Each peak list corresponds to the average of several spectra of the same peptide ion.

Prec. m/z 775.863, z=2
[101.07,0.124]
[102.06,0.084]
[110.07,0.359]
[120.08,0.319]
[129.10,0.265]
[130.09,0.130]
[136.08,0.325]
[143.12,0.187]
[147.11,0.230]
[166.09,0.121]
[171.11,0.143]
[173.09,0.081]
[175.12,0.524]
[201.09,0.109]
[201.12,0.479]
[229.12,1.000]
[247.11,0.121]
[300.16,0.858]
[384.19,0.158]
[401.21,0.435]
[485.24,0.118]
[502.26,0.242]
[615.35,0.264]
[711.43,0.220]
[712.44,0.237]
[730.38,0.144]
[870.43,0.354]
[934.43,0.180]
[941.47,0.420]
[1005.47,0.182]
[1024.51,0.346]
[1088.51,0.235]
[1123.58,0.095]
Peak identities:
b2 229.12
b3 300.16
y1 175.12
a2 201.12
y3 401.21
y9-CH4SO 941.47
y8-CH4SO 870.43
y5 615.35
y4 502.26
y10-CH4SO 1088.51
AV-CO internal 143.12
y9 1005.47
y8 934.43
y3-NH3 384.19
y6 730.38
AV internal 171.11
VM[+15.9949] internal 247.11
y4-NH3 485.24
EA internal 201.09
E immonium 102.06
EA-CO internal 173.09
Proposed sequence: VEAVM[+15.9949]AGM[+15.9949]DITPER (confident, 99%)
Modified residues: oxidation on M5 and oxidation on M8
Formula: C63H107N17O24S2
Cleavages seen: 9 of 13
Order not shown by the fragments: V1-E2, V4-M5, G7-M8, P12-E13

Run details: Taxonomy: Escherichia coli. Fragment ions were generated by HCD.